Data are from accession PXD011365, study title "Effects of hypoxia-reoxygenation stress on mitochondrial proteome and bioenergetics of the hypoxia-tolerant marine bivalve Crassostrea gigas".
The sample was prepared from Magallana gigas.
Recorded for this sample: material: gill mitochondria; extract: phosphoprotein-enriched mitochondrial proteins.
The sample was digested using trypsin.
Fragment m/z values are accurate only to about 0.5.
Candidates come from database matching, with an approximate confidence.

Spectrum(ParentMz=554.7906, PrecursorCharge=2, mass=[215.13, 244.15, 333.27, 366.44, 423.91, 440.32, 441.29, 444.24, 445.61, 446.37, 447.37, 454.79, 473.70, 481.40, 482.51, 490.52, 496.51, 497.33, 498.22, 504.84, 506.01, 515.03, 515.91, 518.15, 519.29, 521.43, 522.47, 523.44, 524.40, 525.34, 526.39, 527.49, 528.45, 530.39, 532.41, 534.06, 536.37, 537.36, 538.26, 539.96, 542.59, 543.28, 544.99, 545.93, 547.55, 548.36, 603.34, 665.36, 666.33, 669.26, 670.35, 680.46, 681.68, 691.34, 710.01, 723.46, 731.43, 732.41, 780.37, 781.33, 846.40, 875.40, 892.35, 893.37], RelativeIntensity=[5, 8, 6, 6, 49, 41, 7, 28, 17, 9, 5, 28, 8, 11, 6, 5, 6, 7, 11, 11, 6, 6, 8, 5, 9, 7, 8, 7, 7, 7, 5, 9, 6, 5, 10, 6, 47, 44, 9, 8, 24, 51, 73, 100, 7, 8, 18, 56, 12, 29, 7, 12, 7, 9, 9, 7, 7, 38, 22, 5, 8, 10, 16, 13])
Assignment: LSQDPQPPAR
How sure: 0.99
Chemical formula: C47H77N15O16
Calculated monoisotopic mass: 1107.5673 Da
Bond coverage: 5 of 9
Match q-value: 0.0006
Observed mass: 1107.567 Da
Order not shown by the fragments: P5-Q6, P7-R10
Ion assignments: 333.27 (y6 2+), 440.32 (y4), 441.29 (y4 isotope), 444.24 (b4), 454.79 (y8 2+), 498.22 (y9 2+), 545.93 (precursor-H2O 2+), 665.36 (y6), 666.33 (y6 isotope), 669.26 (b6), 670.35 (b6 isotope), 780.37 (y7), 781.33 (y7 isotope), 846.40 (b8-NH3)